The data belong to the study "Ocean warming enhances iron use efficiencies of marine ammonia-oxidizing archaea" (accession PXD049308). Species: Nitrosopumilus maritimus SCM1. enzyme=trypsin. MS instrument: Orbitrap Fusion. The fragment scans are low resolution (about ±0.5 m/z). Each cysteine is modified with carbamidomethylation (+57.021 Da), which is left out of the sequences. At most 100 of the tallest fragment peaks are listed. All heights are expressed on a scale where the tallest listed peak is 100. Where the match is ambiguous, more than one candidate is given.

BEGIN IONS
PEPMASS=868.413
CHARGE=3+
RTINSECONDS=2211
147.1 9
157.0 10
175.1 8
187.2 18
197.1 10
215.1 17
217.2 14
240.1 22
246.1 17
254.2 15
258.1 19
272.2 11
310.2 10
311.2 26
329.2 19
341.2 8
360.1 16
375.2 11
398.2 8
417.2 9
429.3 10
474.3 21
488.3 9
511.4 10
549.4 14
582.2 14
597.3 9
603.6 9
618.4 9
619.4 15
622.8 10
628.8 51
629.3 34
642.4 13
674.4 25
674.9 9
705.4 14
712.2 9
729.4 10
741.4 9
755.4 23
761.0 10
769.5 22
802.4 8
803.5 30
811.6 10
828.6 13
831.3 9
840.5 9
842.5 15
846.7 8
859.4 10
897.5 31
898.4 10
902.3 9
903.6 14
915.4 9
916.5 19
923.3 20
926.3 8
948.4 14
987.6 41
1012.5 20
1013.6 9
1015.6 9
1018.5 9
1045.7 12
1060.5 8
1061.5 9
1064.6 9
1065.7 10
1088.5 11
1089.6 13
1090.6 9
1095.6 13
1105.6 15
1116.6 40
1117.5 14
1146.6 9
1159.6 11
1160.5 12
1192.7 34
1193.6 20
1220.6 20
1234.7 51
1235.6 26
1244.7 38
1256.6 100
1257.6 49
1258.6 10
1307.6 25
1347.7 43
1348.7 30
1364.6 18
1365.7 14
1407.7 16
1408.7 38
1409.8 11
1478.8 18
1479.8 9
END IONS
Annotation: y1 = 175.1; y4 = 549.4; y6 = 769.5; y7 = 840.5; y8 = 897.5; y9 = 1012.5; y10 = 1159.6; y11 = 1256.6; y11^2 = 628.8; b12 = 1234.7; b13 = 1347.7; b13^2 = 674.4; y2-NH3 = 272.2; b4-H2O = 341.2; b5-H2O = 488.3; b9-NH3 = 916.5; b11-NH3 = 1146.6; y8 M+1 = 898.4; y9 M+1 = 1013.6; b12 M+1 = 1235.6; y11 M+1 = 1257.6; b13 M+1 = 1348.7
Assignment: GVMAFSPDKETAIPFDGAGYM[Oxidation]LNR (confidence 0.99)
Chemical formula: C115H175N29O36S2; Monoisotopic mass: 2602.2196 Da; Bonds covered: 9 of 23; Neutral mass: 2602.217 Da